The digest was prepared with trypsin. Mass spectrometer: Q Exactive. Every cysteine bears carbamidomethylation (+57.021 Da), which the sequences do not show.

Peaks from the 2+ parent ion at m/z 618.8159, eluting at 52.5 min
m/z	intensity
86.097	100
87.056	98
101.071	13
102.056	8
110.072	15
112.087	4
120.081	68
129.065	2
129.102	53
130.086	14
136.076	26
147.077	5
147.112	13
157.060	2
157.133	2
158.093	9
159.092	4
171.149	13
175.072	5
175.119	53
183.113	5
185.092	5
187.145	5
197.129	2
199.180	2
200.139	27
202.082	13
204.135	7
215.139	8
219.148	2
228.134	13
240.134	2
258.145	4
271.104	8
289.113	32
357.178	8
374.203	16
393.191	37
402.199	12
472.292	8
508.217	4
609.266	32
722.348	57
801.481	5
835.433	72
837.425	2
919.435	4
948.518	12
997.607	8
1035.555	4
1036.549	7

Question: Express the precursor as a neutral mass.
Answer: The expression (m/z − 1.00728) × 2 evaluates to 1235.617 Da.

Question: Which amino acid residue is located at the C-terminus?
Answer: Arginine, i.e. R.

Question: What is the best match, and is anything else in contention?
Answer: SSNILLTDSMR (0.99)

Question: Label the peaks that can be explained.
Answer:
Imm-L/I: 86.097
Imm-N: 87.056
Imm-R-NH3: 112.087
a2: 147.077
b2-H2O: 157.060
y1-NH3: 158.093
b2: 175.072
y1: 175.119
int. LT-CO: 187.145
int. LT-H2O: 197.129
int. NI-CO: 200.139
int. SN: 202.082
int. LT: 215.139
int. NI: 228.134
b3-H2O: 271.104
b3: 289.113
a4: 374.203
y3: 393.191
b4: 402.199
y4: 508.217
y5: 609.266
y6: 722.348
y7: 835.433
y8: 948.518